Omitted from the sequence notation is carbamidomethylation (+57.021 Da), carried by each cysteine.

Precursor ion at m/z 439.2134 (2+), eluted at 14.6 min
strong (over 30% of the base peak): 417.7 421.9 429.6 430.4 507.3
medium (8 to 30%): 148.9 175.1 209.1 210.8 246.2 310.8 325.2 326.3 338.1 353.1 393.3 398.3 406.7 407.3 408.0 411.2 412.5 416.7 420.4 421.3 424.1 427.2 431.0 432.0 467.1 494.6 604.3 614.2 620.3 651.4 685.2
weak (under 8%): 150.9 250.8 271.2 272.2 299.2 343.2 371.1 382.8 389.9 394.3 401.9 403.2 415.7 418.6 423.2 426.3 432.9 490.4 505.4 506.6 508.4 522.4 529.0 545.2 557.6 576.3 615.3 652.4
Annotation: 175.1 = y1+ +R, 246.2 = y2+ +A, 393.3 = y3+ +M[Oxidation], 507.3 = y4+ +N, 620.3 = y5+ +L, 310.8 = y5++, 614.2 = b6-H2O+, 430.4 = prec-H2O++, 394.3 = y3+ isotope, 508.4 = y4+ isotope
Call: EGALNM[Oxidation]AR - very strong, 99%
Molecular formula: C34H60N12O13S
Calculated mass: 876.4124 Da
Matched intensity: 28%
Bond coverage: 5 of 7
Protein: MYG1 exonuclease (Myg1, Q9JK81)
Position in protein: 355-362
Protein's organism: Mus musculus
Stretches of unproven order: E1-A3

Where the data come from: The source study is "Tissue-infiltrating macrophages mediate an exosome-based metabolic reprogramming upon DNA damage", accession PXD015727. organism=Mus musculus. For digestion, trypsin was used. Instrument for these spectra: LTQ Orbitrap. Fragment m/z values are accurate only to about 0.5.